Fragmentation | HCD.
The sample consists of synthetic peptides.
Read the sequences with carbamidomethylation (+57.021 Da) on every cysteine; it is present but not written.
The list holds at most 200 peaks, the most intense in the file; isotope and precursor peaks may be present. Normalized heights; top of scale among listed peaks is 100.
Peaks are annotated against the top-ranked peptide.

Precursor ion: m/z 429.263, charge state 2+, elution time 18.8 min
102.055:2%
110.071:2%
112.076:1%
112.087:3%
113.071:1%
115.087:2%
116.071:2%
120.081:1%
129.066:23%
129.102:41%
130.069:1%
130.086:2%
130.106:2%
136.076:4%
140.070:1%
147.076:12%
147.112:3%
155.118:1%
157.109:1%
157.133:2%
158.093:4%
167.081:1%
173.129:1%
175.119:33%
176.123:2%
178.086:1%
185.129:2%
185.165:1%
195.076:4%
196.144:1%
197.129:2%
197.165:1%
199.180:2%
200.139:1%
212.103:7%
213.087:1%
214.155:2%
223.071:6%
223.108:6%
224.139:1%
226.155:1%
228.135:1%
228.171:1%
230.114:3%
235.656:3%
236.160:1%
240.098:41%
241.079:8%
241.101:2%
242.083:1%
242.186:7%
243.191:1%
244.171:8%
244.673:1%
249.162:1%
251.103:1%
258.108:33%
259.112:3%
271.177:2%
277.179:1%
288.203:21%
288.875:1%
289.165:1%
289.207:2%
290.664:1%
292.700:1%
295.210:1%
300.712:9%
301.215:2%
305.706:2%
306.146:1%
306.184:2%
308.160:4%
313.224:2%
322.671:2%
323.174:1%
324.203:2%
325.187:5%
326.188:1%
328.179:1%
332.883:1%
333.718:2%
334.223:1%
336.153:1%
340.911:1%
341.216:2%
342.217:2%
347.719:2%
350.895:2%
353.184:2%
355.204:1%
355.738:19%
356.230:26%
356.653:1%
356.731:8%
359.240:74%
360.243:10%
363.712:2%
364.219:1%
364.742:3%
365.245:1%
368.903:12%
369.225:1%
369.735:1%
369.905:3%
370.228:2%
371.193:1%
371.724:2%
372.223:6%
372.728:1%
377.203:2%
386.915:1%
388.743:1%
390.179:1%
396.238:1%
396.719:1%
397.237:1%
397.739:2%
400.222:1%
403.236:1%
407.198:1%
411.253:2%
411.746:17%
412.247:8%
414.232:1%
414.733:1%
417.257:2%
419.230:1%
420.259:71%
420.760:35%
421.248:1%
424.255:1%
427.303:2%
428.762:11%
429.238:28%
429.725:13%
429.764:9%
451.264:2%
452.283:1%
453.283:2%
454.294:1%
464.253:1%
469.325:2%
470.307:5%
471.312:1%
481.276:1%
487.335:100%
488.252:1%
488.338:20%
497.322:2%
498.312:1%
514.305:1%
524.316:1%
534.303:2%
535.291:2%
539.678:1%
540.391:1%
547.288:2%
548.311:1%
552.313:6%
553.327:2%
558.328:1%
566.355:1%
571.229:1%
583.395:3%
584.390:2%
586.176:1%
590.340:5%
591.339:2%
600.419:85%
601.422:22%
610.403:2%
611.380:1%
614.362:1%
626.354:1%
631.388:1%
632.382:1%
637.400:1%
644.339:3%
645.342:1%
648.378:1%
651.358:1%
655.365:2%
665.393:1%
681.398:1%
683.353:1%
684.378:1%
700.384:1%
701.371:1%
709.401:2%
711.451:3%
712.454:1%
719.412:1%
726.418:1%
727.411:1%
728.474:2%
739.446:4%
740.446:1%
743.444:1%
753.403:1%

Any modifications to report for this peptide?
Nope.

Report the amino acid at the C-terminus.
The residue is arginine (R).

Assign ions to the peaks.
ion	m/z
y4	487.335
y5	600.419
y3	359.240
precursor-H2O²⁺	420.259
b2-H2O	240.098
precursor-H2O²⁺ isotope	420.760
b2	258.108
y1	175.119
y6-NH3²⁺	356.230
y5 isotope	601.422
y2	288.203
y4 isotope	488.338
y3 isotope	360.243
y5²⁺	300.712
y6-NH3²⁺ isotope	356.731
y4²⁺	244.171
b2-NH3	241.079
int IK	242.186
b5-H2O	552.313
y4-NH3	470.307
y1-NH3	158.093
y4-NH3²⁺	235.656
y6²⁺	364.742
b2 isotope	259.112
imm. R-NH3	112.087
y5-NH3	583.395
y6-NH3	711.451
a2	230.114
b3-H2O	353.184
y2 isotope	289.207
a1	102.055
y6	728.474
y5²⁺ isotope	301.215
y2-NH3	271.177
int AL	185.129
int IKA	313.224
y3-NH3	342.217
int AL-CO	157.133
y1 isotope	176.123
y4-H2O	469.325
b2-H2O isotope	241.101
b4-H2O	481.276
b6-H2O	665.393
y1-H2O	157.109
b3	371.193
y4-NH3²⁺ isotope	236.160
y6-NH3 isotope	712.454
int KA	200.139
b2-NH3 isotope	242.083
y4-NH3 isotope	471.312
int IK isotope	243.191
y6²⁺ isotope	365.245
y4²⁺ isotope	244.673

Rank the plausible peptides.
EQIKALR (near certain)

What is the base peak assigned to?
The peak at m/z 487.335 comes from y4, that is, the last 4 residues (KALR), charge 1+.

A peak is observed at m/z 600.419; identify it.
The peak at m/z 600.419 comes from y5, that is, the last 5 residues (IKALR), charge 1+.

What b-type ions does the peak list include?
b2 and b3.